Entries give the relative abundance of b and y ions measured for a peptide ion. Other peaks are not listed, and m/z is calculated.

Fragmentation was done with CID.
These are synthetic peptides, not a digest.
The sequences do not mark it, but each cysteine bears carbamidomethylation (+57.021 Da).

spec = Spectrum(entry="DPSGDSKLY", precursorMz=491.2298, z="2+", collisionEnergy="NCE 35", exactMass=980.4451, mz=[182.081, 213.087, 295.165, 300.119, 313.163, 344.151, 357.140, 385.190, 400.693, 423.260, 433.716, 472.167, 510.292, 559.199, 625.319, 682.341, 687.294, 769.373, 800.378], intensity=[70, 40, 25, 36, 1, 3, 8, 43, 19, 8, 60, 34, 34, 8, 33, 76, 37, 66, 100], label=["y1", "b2", "y2", "b3", "y5++", "b7++", "b4", "y7++", "b8++", "y3", "y8++", "b5", "y4", "b6", "y5", "y6", "b7", "y7", "b8"])

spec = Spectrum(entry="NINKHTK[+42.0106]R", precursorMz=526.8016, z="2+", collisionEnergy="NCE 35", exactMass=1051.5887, mz=[175.119, 228.134, 292.169, 342.177, 345.224, 356.217, 413.238, 439.746, 446.272, 470.272, 583.331, 607.331, 708.379, 711.426, 825.469, 878.484], intensity=[5, 18, 3, 9, 7, 4, 56, 2, 25, 22, 100, 2, 3, 23, 34, 7], label=["y1", "b2", "y4++", "b3", "y2", "y5++", "y6++", "b7++", "y3", "b4", "y4", "b5", "b6", "y5", "y6", "b7"])

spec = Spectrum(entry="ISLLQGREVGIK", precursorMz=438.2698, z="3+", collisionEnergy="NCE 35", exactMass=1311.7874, mz=[201.123, 314.207, 379.730, 416.287, 427.292, 443.759, 500.301, 556.843, 600.359], intensity=[15, 2, 3, 1, 3, 2, 21, 100, 85], label=["b2", "b3", "y7++", "y4", "b4", "y8++", "y9++", "y10++", "y11++"])

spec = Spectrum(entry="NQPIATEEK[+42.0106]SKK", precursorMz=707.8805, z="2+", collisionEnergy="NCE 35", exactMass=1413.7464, mz=[243.109, 340.162, 453.246, 481.761, 524.283, 532.345, 586.830, 625.330, 650.859, 661.388, 790.430, 883.416, 891.478, 962.515, 1053.521, 1075.599, 1140.553, 1172.652, 1268.648], intensity=[8, 1, 1, 1, 2, 3, 100, 1, 2, 4, 4, 1, 11, 16, 1, 3, 1, 62, 2], label=["b2", "b3", "b4", "y8++", "b5", "y4", "y10++", "b6", "y11++", "y5", "y6", "b8", "y7", "y8", "b9", "y9", "b10", "y10", "b11"])

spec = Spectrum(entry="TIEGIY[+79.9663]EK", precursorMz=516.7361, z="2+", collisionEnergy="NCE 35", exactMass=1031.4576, mz=[215.139, 276.155, 344.182, 345.149, 401.203, 409.670, 466.212, 632.269, 689.291, 757.317, 818.333, 886.359], intensity=[37, 3, 15, 4, 12, 10, 3, 5, 50, 2, 100, 3], label=["b2", "y2", "b3", "y5++", "b4", "y6++", "y7++", "y4", "y5", "b6", "y6", "b7"])

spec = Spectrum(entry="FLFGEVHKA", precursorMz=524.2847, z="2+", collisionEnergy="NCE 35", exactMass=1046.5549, mz=[218.150, 261.160, 355.209, 394.208, 408.228, 450.751, 454.277, 465.250, 479.761, 583.320, 594.292, 640.341, 693.361, 787.410, 830.420, 900.494], intensity=[8, 32, 6, 44, 5, 12, 7, 2, 11, 4, 2, 32, 2, 100, 11, 2], label=["y2", "b2", "y3", "y7++", "b3", "y8++", "y4", "b4", "b8++", "y5", "b5", "y6", "b6", "y7", "b7", "y8"])

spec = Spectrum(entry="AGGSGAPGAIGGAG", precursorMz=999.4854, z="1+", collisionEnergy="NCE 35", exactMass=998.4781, mz=[599.315, 626.289, 670.352, 727.373, 739.373, 796.395, 814.405, 853.416, 871.427, 924.453, 928.448], intensity=[100, 8, 2, 4, 39, 8, 2, 7, 5, 54, 2], label=["y8", "b9", "y9", "y10", "b10", "b11", "y11", "b12", "y12", "b13", "y13"])